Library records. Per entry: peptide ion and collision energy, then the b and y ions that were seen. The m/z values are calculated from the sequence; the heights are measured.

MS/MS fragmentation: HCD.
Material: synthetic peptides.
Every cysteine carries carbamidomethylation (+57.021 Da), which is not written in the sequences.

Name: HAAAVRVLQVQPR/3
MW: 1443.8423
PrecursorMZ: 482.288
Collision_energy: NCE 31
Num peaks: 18
175.119 9 y1
209.103 25 b2
272.172 2 y2
280.140 1 b3
303.677 3 b6++
351.178 2 b4
370.724 3 y6++
400.230 2 y3
450.246 9 b5
473.783 4 b9++
523.317 1 b10++
547.843 1 y9++
583.362 11 y10++
587.346 2 b11++
618.880 85 y11++
654.399 100 y12++
740.441 11 y6
839.510 3 y7

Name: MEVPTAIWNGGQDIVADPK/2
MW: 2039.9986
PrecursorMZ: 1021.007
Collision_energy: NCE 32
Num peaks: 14
147.113 13 y1
244.166 100 y2
261.090 81 b2
359.193 9 y3
430.230 8 y4
529.298 25 y5
557.280 10 y11++
629.296 10 b6
841.431 12 y16++
999.511 42 y10
1113.553 35 y11
1299.633 68 y12
1412.717 12 y13
1681.854 12 y16

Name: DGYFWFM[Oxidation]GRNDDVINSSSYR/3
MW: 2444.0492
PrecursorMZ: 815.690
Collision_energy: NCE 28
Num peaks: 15
175.119 12 y1
336.119 79 b3
483.187 18 b4
512.246 13 y4
599.278 28 y5
669.267 17 b5
713.321 56 y6
741.850 26 y13++
760.799 18 b12++
826.405 46 y7
888.902 94 y15++
925.474 16 y8
981.942 100 y16++
1040.501 7 y9
1055.476 60 y17++

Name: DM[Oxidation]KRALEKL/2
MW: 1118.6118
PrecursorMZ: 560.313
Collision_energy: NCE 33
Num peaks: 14
260.197 49 y2
263.070 7 b2
389.239 7 y3
429.282 5 y7++
430.718 7 b7++
494.766 100 b8++
502.800 28 y8++
547.266 3 b4
573.361 2 y5
618.303 3 b5
729.462 5 y6
731.387 16 b6
857.557 9 y7
860.429 56 b7

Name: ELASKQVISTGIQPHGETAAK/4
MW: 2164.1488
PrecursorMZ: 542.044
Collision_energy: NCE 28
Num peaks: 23
147.113 9 y1
218.150 2 y2
243.134 5 b2
289.187 1 y3
390.235 4 y4
403.879 2 y12+++
405.709 7 y8++
526.280 2 y10++
529.298 2 b5
554.791 25 y11++
576.299 8 y6
588.992 4 y17+++
605.315 31 y12++
618.002 5 y18+++
641.681 25 y19+++
648.831 100 y13++
657.357 5 b6
705.373 16 y14++
713.358 7 y7
754.907 2 y15++
756.425 16 b7
810.410 53 y8
938.469 8 y9

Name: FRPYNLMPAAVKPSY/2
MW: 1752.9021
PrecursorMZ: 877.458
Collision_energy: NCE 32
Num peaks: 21
182.081 6 y1
269.113 22 y2
304.177 8 b2
366.166 100 y3
461.734 8 b7++
482.252 3 y9++
494.261 32 y4
510.260 10 b8++
545.779 5 b9++
581.297 8 b10++
593.329 2 y5
678.336 4 b5
743.405 21 b13++
791.420 11 b6
832.456 5 y8
922.460 50 b7
1090.550 11 b9
1161.587 45 b10
1260.656 68 b11
1388.751 80 b12
1450.740 3 y13

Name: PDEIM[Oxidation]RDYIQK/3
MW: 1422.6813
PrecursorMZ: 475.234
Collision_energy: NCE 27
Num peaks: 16
147.113 18 y1
213.087 15 b2
275.171 6 y2
342.130 9 b3
437.192 11 b7++
455.214 2 b4
485.245 3 y7++
518.724 20 b8++
541.787 9 y8++
551.319 3 y4
575.266 6 b9++
606.308 36 y9++
639.295 7 b10++
663.822 100 y10++
1036.440 8 b8
1149.525 6 b9

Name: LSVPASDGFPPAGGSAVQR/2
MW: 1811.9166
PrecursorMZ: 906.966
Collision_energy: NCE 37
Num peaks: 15
175.119 15 y1
201.123 8 b2
303.178 5 y2
421.728 10 y9++
470.254 24 y10++
560.315 5 y5
674.358 11 y7
745.395 9 y8
842.448 19 y9
939.501 100 y10
1086.569 6 y11
1143.591 22 y12
1258.617 7 y13
1345.650 11 y14
1513.739 13 y16

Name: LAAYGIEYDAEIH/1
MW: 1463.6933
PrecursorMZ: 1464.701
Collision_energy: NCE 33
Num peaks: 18
156.077 100 y1
185.128 17 b2
256.166 22 b3
269.161 56 y2
398.203 14 y3
419.229 5 b4
469.241 31 y4
476.250 40 b5
584.267 21 y5
589.334 12 b6
718.377 17 b7
747.331 27 y6
876.373 12 y7
996.467 10 b9
1046.479 6 y9
1067.504 8 b10
1196.547 5 b11
1209.542 6 y10

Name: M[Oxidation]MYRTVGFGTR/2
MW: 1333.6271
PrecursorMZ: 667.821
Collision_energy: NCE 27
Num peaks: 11
175.119 100 y1
279.083 41 b2
333.188 16 y3
528.783 39 y9++
537.278 43 y5
594.303 13 y10++
598.248 15 b4
737.394 58 y7
855.385 18 b7
1002.454 18 b8
1160.523 25 b10

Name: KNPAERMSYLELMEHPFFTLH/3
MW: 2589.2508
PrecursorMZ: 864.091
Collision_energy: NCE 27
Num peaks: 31
156.077 100 y1
243.145 5 b2
269.161 11 y2
370.208 7 y3
449.732 8 y7++
514.253 3 y8++
517.277 3 y4
539.261 3 b9++
540.278 2 b5
579.774 5 y9++
595.803 5 b10++
636.316 5 y10++
660.324 8 b11++
664.345 3 y5
716.866 13 b12++
761.398 29 y6
782.387 5 b13++
827.419 2 b7
846.908 11 b14++
898.457 7 y7
915.437 26 b15++
1027.500 5 y8
1037.498 4 b17++
1077.515 4 b9
1111.032 6 b18++
1158.540 5 y9
1161.556 8 b19++
1174.564 17 y19++
1218.098 17 b20++
1231.585 4 y20++
1319.641 2 b11

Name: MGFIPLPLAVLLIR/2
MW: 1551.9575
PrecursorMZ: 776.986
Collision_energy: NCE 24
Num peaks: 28
175.119 1 y1
189.069 3 b2
288.203 1 y2
336.138 53 b3
401.287 1 y3
447.810 9 y8++
449.222 12 b4
504.352 1 y9++
514.371 1 y4
546.274 3 b5
552.879 11 y10++
609.421 7 y11++
613.440 1 y5
659.359 3 b6
684.477 1 y6
756.411 1 b7
797.561 1 y7
869.495 1 b8
894.614 18 y8
940.532 1 b9
1007.698 3 y9
1039.601 1 b10
1104.750 100 y10
1152.685 1 b11
1217.834 2 y11
1265.769 1 b12
1364.903 1 y12
1421.924 1 y13

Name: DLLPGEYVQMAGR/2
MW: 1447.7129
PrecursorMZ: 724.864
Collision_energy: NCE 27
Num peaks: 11
229.118 31 b2
342.202 8 b3
434.218 6 y4
554.266 100 y10++
562.277 7 y5
610.808 20 y11++
661.345 7 y6
824.408 12 y7
1010.472 8 y9
1107.525 74 y10
1220.609 8 y11